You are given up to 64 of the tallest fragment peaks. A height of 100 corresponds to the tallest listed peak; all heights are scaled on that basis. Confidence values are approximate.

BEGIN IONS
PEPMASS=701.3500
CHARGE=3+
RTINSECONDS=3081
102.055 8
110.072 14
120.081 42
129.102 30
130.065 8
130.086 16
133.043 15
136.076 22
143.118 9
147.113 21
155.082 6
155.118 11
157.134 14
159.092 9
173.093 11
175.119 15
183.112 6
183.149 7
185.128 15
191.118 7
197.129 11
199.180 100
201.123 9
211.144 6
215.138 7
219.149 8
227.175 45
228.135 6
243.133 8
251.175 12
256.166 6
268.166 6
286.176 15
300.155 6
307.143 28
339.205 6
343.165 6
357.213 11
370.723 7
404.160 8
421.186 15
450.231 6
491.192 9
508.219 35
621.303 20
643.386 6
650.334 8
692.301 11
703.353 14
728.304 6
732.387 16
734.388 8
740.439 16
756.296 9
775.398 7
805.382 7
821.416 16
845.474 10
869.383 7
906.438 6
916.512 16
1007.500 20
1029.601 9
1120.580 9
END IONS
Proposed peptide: ILLNDM[Oxidation]EHLWSLLSNC[Carbamidomethyl]K
Confidence: very high
Elemental formula: C92H148N24O28S2
Monoisotopic mass: 2101.0336 Da
Precursor error: -2.6 ppm
Explained intensity: 51%
Bond coverage: 10 of 16
Observed mass: 2101.028 Da
Order not shown by the fragments: L3-H8
Peak annotations:
m/z 102.055: imm E
m/z 110.072: imm H
m/z 129.102: y1-H2O
m/z 130.086: y1-NH3
m/z 133.043: imm C(cam)
m/z 147.113: y1
m/z 159.092: imm W
m/z 183.112: internal-SL-H2O
m/z 199.180: a2
m/z 201.123: internal-SL
m/z 227.175: b2
m/z 228.135: internal-LN
m/z 307.143: y2
m/z 404.160: y3-NH3
m/z 421.186: y3
m/z 491.192: y4-NH3
m/z 508.219: y4
m/z 621.303: y5
m/z 734.388: y6
m/z 821.416: y7
m/z 1007.500: y8
m/z 1120.580: y9

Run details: The sample under study is from Homo sapiens. Sample conditions: material: ejaculated spermatozoa. Fragmentation | HCD.